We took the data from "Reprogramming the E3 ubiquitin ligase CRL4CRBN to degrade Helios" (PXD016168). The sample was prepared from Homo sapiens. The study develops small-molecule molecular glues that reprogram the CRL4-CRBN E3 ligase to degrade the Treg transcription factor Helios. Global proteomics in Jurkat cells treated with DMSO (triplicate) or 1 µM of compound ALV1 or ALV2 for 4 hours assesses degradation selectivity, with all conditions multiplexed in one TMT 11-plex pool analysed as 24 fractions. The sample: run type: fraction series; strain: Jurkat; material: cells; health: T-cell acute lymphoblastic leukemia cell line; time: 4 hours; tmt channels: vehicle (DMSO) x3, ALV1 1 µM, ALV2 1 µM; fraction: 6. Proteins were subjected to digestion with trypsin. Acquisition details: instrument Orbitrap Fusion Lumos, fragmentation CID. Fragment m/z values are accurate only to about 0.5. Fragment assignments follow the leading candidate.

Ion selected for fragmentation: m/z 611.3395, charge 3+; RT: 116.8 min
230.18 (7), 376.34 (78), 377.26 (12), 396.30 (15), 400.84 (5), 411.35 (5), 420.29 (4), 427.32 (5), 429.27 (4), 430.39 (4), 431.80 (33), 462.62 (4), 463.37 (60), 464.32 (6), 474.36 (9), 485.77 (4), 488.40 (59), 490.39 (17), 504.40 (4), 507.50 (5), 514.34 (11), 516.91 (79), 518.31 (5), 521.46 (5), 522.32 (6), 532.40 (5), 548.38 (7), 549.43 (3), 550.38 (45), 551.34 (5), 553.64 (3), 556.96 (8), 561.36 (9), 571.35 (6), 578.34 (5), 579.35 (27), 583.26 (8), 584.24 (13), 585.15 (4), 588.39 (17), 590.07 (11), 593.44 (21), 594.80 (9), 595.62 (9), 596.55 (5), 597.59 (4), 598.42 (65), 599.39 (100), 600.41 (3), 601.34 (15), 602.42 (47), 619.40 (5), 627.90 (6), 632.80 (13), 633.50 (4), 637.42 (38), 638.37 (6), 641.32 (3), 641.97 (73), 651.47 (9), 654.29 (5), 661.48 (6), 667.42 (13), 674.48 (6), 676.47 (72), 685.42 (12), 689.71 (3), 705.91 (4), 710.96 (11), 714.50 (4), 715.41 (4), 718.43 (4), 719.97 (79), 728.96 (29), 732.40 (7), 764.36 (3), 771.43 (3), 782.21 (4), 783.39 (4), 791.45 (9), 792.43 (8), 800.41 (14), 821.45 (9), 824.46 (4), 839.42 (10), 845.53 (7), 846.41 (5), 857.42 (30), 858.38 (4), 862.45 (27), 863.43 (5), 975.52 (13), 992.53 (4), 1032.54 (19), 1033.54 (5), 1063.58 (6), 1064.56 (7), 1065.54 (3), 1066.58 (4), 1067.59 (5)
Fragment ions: 376.34 = y1, 463.37 = y2, 550.38 = y3, 637.42 = y4, 800.41 = y5, 857.42 = y6, 429.27 = y6^2, 485.77 = y7^2, 521.46 = y8^2, 594.80 = y9^2, 490.39 = b2, 791.45 = b5, 862.45 = b6, 431.80 = b6^2, 975.52 = b7, 488.40 = b7^2, 1032.54 = b8, 516.91 = b8^2, 598.42 = b9^2, 641.97 = b10^2, 685.42 = b11^2, 619.40 = y4-18, 839.42 = y6-18, 632.80 = b10-18^2, 676.47 = b11-18^2, 464.32 = y2 M+1, 551.34 = y3 M+1, 638.37 = y4 M+1, 858.38 = y6 M+1, 863.43 = b6 M+1, 1033.54 = b8 M+1
Sequences that fit:
  [TMT6plex]-FLPGM[Oxidation]AIGYSSSK[TMT6plex], probability 0.99
Elemental formula: C78[13C]8H136N16[15N]2O23S; Calculated monoisotopic mass: 1830.9956 Da; Explained intensity: 54%; Cleavages seen: 10 of 12; Stretches of unproven order: F1-L2, P3-G4